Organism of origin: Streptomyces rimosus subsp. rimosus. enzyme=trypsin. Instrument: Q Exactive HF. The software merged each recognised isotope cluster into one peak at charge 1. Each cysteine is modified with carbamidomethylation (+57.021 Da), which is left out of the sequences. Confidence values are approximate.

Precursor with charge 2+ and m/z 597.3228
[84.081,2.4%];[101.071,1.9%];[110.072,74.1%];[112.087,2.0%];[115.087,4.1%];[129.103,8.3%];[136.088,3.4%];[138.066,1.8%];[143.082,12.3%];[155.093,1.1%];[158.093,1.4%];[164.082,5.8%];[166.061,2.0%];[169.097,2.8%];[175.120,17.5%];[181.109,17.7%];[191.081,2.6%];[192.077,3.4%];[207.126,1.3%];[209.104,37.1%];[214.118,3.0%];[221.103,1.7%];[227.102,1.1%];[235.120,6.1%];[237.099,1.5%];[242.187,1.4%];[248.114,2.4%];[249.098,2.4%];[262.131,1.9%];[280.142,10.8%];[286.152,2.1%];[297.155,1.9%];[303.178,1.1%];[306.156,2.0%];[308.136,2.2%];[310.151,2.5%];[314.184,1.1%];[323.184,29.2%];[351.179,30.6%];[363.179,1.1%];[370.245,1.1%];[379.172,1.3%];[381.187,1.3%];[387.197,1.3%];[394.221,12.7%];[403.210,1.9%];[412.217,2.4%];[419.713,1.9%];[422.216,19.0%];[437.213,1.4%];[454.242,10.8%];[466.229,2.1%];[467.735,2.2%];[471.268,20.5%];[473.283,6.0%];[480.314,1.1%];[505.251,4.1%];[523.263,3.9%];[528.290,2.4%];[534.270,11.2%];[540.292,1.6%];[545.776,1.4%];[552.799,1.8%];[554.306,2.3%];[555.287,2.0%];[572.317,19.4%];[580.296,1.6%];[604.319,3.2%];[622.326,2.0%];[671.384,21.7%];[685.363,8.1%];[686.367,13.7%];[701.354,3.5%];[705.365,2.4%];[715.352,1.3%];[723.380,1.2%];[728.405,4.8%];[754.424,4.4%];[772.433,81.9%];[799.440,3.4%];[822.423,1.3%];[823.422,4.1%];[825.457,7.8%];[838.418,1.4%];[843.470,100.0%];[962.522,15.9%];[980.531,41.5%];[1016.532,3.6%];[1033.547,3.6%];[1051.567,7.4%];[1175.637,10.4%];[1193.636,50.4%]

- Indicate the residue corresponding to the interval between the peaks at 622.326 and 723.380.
  A residue mass of 101.048, that of threonine (T), matches the observed gap of 101.054.

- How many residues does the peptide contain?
  Residue count: 12.

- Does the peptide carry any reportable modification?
  No modifications to list.

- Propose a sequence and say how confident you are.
  AAAHATVTPAQR
Match confidence: confident, 99%
Runners-up: none in contention

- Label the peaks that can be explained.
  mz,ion
101.071,imm Q
110.072,imm H
112.087,imm R-NH3
115.087,a2
143.082,b2
158.093,y1-NH3
169.097,int(PA)
175.120,y1
181.109,int(AH-CO)
209.104,int(AH)
214.118,b3
280.142,int(AAH)
286.152,y2-NH3
297.155,int(PAQ)
303.178,y2
310.151,int(HAT)
323.184,a4
351.179,b4
381.187,int(AHAT)
394.221,a5
422.216,b5
454.242,y4-NH3
471.268,y4
505.251,b6-H2O
523.263,b6
552.799,y11-H2O++
554.306,y5-H2O
555.287,y5-NH3
572.317,y5
604.319,b7-H2O
622.326,b7
671.384,y6
705.365,b8-H2O
723.380,b8
754.424,y7-H2O
772.433,y7
825.457,y8-H2O
843.470,y8
962.522,y9-H2O
980.531,y9
1033.547,y10-H2O
1051.567,y10
1193.636,parent

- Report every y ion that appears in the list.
  y1, y2, y4, y5, y6, y7, y8, y9 and y10.

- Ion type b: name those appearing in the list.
  b2, b3, b4, b5, b6, b7 and b8.

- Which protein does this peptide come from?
  N-substituted formamide deformylase (nfdA, A0ABY3YWW7), residues 190 to 201.

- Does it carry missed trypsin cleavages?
  None present.